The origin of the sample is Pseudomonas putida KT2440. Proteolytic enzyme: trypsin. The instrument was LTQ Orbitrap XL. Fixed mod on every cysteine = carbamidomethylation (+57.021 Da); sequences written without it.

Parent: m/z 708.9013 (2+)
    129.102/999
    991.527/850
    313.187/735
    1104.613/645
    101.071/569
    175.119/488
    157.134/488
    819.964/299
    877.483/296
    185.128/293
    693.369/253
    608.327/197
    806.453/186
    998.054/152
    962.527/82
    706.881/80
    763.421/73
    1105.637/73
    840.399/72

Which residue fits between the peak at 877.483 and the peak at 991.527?
The match is asparagine (N): gap 114.044, residue mass 114.043.

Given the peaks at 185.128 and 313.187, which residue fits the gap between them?
The gap equals 128.059 and corresponds to glutamine (Q), which has a residue mass of 128.059.

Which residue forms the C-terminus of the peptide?
R, that is, arginine.

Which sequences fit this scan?
1) ALQLNAINEFKR | secure

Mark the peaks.
imm(Q) (101.071) | a2 (157.134) | y1 (175.119) | b2 (185.128) | b3 (313.187) | y10-NH3++ (608.327) | y5 (693.369) | y6 (806.453) | y7 (877.483) | y8 (991.527) | y9 (1104.613)

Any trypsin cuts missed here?
The chain stayed uncut after K11, which makes 1.

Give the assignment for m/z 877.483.
At m/z 877.483: y7, corresponding to the last 7 residues (AINEFKR), charge 1+.

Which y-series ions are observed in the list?
y1, y5, y6, y7, y8 and y9.